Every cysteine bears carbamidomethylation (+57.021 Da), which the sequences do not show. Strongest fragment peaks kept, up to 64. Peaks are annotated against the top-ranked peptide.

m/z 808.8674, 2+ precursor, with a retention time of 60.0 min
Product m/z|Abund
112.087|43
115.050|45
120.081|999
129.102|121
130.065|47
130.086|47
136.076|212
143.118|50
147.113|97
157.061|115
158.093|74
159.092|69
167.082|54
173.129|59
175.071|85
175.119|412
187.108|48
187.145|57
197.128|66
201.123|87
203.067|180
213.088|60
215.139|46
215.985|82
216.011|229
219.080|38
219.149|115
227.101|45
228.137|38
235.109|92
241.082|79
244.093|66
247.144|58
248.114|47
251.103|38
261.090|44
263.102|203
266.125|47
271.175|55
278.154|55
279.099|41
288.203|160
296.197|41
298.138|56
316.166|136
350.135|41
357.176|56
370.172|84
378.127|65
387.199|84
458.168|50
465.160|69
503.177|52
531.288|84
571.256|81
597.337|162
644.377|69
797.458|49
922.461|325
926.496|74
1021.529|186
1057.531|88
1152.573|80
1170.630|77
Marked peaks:
m/z 112.087: Imm-R-17
m/z 120.081: Imm-F
m/z 136.076: Imm-Y
m/z 158.093: y1-17
m/z 175.071: a2
m/z 175.119: y1
m/z 203.067: b2
m/z 235.109: internal DF-28
m/z 244.093: internal NE
m/z 251.103: internal DY-28
m/z 263.102: internal DF
m/z 271.175: y2-17
m/z 279.099: internal DY
m/z 288.203: y2
m/z 350.135: b3
m/z 357.176: internal LNE
m/z 378.127: internal DFD
m/z 465.160: b4
m/z 531.288: y4
m/z 644.377: y5
m/z 922.461: y7
m/z 1021.529: y8
m/z 1152.573: y9
Peptide matches:
* SDFDMVDYLNELR	high
Molecular formula: C70H105N17O25S; Mass error: +0.9 ppm; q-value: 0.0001; Protein match: Importin subunit beta-1 (Kpnb1, P70168); Protein positions: 750-762; Species: Mus musculus; Observed mass: 1615.720 Da; Stretches of unproven order: S1-D2, D7-Y8, N10-E11
Likely also present: FVSILMESIPLPDR [z=2] - b2 247.144, y3 387.199, y5 597.337, y8 926.496, y9 1057.531

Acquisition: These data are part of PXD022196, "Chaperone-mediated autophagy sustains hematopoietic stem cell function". Source species: Mus musculus. Sample details: material: LSK cells (Lin- Sca-1+ c-Kit+ hematopoietic stem and progenitor cells); method: GeLC-MS/MS, Q Exactive HF, positive ion mode; fraction: gel band 04. The protease here was trypsin.